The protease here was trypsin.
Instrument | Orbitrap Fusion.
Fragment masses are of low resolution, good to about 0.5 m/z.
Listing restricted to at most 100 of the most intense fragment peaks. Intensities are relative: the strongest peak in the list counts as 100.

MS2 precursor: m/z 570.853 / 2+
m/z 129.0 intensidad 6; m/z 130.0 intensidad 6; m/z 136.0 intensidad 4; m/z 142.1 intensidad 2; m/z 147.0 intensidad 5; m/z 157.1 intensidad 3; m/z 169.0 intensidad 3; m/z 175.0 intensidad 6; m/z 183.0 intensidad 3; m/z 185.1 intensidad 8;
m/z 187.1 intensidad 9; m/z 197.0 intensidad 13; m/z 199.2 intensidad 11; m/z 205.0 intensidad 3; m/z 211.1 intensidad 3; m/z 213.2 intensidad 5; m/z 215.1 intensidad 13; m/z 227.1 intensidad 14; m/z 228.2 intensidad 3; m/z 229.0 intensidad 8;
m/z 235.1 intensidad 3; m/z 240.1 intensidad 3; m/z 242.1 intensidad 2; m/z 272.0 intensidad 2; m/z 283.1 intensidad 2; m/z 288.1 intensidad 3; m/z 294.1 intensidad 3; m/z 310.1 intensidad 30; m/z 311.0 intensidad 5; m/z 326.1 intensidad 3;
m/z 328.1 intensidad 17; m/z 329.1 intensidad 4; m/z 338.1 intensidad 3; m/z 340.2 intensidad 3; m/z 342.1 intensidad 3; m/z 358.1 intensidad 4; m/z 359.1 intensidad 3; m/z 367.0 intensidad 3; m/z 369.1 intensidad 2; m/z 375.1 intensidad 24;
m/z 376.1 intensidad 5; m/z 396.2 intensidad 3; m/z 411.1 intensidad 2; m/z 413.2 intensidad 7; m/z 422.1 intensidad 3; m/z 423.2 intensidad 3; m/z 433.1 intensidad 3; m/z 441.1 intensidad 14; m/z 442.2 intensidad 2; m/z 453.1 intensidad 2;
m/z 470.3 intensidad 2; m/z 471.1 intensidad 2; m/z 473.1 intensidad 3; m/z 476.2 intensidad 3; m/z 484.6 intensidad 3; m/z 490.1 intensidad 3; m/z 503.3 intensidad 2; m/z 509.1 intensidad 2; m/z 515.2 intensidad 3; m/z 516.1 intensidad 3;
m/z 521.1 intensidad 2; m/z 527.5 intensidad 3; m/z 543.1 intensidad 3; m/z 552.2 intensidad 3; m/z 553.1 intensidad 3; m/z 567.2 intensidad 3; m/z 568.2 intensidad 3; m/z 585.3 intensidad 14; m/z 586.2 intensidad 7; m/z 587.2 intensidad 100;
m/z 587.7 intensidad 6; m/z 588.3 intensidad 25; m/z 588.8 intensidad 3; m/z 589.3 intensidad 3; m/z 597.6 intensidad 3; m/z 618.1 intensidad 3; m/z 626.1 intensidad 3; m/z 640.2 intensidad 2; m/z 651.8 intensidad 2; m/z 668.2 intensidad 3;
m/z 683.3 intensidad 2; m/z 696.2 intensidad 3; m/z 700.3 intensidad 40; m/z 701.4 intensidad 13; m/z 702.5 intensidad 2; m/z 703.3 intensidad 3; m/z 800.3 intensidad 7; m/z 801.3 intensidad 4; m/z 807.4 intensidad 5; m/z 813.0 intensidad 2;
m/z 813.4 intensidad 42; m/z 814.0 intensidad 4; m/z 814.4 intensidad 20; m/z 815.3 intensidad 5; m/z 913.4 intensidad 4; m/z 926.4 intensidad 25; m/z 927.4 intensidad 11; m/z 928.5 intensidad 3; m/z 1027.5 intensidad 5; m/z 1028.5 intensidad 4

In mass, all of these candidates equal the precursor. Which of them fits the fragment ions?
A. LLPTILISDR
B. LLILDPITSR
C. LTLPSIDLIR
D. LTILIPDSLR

Answer: D (LTILIPDSLR).

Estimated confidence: 0.99
Annotation: y1 at 175.0; y2 at 288.1; y3 at 375.1; y4 at 490.1; y5 at 587.2; y6 at 700.3; y7 at 813.4; y8 at 926.4; y9 at 1027.5; b2 at 215.1; b3 at 328.1; b4 at 441.1; y3-NH3 at 358.1; y4-NH3 at 473.1; y6-NH3 at 683.3; b2-H2O at 197.0; b3-H2O at 310.1; a2 at 187.1; y3 iso1 at 376.1; b4 iso1 at 442.2; y6 iso1 at 701.4; y8 iso1 at 927.4; y9 iso1 at 1028.5